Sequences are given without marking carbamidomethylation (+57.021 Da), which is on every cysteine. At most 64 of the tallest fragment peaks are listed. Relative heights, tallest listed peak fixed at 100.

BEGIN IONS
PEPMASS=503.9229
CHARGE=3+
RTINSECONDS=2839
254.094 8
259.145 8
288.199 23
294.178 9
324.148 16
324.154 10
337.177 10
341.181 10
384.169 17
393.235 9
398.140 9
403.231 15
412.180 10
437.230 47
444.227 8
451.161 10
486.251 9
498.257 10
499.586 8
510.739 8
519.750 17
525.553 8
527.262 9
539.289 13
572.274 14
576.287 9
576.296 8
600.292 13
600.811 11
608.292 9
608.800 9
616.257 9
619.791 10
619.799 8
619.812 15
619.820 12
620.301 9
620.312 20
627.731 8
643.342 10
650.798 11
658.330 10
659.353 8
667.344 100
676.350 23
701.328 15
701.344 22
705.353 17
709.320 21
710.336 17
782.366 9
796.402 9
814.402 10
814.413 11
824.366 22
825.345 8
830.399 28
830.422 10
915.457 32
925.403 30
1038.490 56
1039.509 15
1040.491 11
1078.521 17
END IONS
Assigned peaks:
| m/z | ion |
|---|---|
| 294.18 | y2+ |
| 572.27 | y4+ |
| 709.32 | y5+ |
| 824.37 | y6+ |
| 925.40 | y7+ |
| 1038.49 | y8+ |
| 519.75 | y8++ |
| 576.29 | y9++ |
| 619.81 | y10++ |
| 676.35 | y11++ |
| 527.26 | b10++ |
| 608.80 | b11++ |
| 510.74 | y8-H2O++ |
| 667.34 | y11-H2O++ |
| 341.18 | b4-H2O+ |
| 498.26 | parent-NH3+++ |
| 620.31 | y10++ isotope |
Peptide matches:
- TGISILTDHDYFK, 0.99
Elemental formula: C69H104N16O22 | Theoretical neutral mass: 1508.7511 Da | Error: -2.8 ppm | Intensity explained: 39% | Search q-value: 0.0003 | Protein's organism: Candidatus Lokiarchaeum | Precursor neutral mass: 1508.747 Da

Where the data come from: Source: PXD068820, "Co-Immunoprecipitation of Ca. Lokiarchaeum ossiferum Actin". Sample source (organism): Candidatus Lokiarchaeum ossiferum. Conditions of this sample: material: formaldehyde-crosslinked cell lysate; treatment: anti-Lokiactin antibody pull-down; extract: immunoprecipitation, on-bead digest. The proteins were cleaved with trypsin. Source instrument: timsTOF HT.